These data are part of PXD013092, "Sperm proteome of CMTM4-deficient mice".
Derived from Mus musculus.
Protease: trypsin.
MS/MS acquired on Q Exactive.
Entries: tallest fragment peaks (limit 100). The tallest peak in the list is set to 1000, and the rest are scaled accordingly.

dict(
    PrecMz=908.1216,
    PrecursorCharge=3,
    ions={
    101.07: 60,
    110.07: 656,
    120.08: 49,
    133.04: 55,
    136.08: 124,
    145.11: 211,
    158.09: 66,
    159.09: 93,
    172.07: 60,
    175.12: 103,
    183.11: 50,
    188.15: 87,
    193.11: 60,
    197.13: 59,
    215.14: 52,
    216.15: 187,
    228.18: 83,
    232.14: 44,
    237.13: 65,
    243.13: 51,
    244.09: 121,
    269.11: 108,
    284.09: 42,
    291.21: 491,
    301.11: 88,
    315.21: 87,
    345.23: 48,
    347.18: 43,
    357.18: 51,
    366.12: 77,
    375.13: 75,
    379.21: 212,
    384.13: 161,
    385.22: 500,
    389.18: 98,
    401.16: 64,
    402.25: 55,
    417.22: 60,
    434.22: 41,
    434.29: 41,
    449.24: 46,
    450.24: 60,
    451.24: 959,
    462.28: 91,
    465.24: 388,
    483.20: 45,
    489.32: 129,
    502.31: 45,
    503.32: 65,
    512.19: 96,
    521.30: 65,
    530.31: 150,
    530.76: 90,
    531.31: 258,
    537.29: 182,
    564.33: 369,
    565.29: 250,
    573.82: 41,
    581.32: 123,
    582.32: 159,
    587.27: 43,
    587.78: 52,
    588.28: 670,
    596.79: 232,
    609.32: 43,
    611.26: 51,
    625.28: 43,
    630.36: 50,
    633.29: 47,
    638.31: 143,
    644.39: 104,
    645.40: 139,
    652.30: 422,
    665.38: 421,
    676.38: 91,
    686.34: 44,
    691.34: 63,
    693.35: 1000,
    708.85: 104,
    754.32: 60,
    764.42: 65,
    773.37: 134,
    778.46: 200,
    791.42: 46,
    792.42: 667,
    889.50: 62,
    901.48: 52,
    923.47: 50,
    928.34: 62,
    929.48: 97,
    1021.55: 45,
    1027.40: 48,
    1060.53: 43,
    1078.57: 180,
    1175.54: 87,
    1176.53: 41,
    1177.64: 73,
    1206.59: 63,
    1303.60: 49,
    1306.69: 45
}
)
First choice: (itraq4)-AYWQVHMDQLEVGNELTLC(cam)K(itraq4) [99%]
Modified residues: an iTRAQ 4-plex tag on the N-terminus, carbamidomethylation on C19 and an iTRAQ 4-plex tag on K20
Molecular formula: C115[13C]6H188N30[15N]2O35S2
Monoisotopic mass: 2721.3498 Da
Precursor mass error: -2.5 ppm
Bonds covered: 18 of 19
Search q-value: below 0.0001
Peak annotations: 693.35: b4; 451.24: y2; 588.28: b8²⁺; 792.42: b5; 110.07: H immonium; 291.21: y1; 652.30: b9²⁺; 665.38: y4; 465.24: b6²⁺; 564.33: y3; 565.29: b3; 379.21: b2; 145.11: cleaved tag; 778.46: y5; 216.15: b1; 537.29: a3; 1078.57: y8; 384.13: internal-HMD; 773.37: b11²⁺; 136.08: Y immonium; 244.09: internal-DQ; 269.11: internal-HM; 708.85: b10²⁺; 929.48: b6; 512.19: internal-HMDQ; 159.09: W immonium; 530.76: b7²⁺; 301.11: internal-GNE; 1175.54: b8; 188.15: a1; 375.13: internal-MDQ; 1177.64: y9; 764.42: a5; 237.13: internal-VH; 889.50: y6-H2O; 101.07: Q immonium; 172.07: internal-GN; 197.13: internal-LT-H2O; 133.04: C(cam) immonium; 901.48: a6; 215.14: internal-LT; 357.18: internal-DQL; 243.13: internal-LE; 1303.60: b9; 1021.55: y7; 1306.69: y10; 483.20: internal-VHMD; 1060.53: b7; 434.22: y2-NH3